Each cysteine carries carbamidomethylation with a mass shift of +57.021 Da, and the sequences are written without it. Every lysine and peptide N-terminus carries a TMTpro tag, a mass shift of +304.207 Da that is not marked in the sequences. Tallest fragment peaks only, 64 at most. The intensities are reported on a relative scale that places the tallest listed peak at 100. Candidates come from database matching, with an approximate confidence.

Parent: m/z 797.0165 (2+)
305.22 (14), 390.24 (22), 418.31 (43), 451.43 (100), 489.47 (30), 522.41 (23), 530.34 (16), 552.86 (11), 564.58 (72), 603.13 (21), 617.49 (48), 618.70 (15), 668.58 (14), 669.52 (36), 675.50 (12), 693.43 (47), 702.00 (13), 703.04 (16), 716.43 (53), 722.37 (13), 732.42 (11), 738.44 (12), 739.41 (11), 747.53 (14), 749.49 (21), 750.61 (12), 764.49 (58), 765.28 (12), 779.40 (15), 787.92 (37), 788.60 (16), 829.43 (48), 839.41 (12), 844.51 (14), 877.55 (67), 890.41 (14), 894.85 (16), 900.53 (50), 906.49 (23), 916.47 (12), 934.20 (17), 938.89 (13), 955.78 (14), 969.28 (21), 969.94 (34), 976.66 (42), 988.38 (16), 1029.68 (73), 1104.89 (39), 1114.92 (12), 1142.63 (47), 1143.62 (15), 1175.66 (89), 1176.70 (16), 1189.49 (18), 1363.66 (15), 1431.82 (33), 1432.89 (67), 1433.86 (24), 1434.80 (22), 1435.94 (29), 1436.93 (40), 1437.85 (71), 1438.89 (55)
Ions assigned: y1 +K = 451.43, y2 +L = 564.58, y3 +E = 693.43, y4 +A = 764.49, y5 +L = 877.55, y6 +V = 976.66, y7 +Q = 1104.89, y7 2+ = 552.86, y8 +A = 1175.66, b1 +I = 418.31, b2 +A = 489.47, b3 +Q = 617.49, b4 +V = 716.43, b5 +L = 829.43, b6 +A = 900.53, b7 +E = 1029.68, b8 +L = 1142.63, y3-H2O = 675.50, y4-NH3 = 747.53, a1 = 390.24, parent-H2O 2+ = 787.92, b8 iso1 = 1143.62, y8 iso1 = 1176.70
Interpretation: IAQVLAELK
Reliability: very high, 99%
Modifications: only the fixed ones | Chemical formula: C61[13C]14H131N13[15N]4O19 | Calculated monoisotopic mass: 1592.0158 Da | Mass error: +1.6 ppm | Backbone bonds with an ion: 8 of 8 | Measured neutral mass: 1592.018 Da | Peptide ends: one end was not made by the enzyme | Residues the ladder does not order: none

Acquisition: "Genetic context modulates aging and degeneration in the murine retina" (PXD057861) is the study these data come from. The sample derives from Mus musculus. Conditions of this sample: material: retina; mixed conditions: nine mouse strains at 4, 12 and 18 months, both sexes, plus pooled carrier channel. The sample was digested using trypsin. The mass spectrometer used was Orbitrap Eclipse, with CID as the fragmentation method. Expect fragment mass errors of up to 0.5 m/z.